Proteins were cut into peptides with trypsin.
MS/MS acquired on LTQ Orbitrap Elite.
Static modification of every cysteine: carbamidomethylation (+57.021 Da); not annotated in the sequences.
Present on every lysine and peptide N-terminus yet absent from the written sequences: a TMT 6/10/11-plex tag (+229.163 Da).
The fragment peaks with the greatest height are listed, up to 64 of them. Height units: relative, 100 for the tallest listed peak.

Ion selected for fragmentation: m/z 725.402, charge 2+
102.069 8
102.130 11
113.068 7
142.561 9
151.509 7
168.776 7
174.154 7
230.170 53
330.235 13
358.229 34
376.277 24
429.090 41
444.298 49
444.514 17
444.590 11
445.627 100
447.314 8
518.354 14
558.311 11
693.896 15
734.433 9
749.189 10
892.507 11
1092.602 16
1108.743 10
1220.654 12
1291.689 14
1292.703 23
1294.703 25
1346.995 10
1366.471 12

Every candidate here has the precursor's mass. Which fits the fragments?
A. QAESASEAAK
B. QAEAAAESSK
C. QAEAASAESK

A, sequence QAESASEAAK.

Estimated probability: 99%
Identified fragments: 376.277 [y1 +K], 447.314 [y2 +A], 518.354 [y3 +A], 734.433 [y5 +SE], 892.507 [y7 +SA], 358.229 [b1 +Q], 558.311 [b3 +AE], 330.235 [a1], 230.170 [cleaved tag]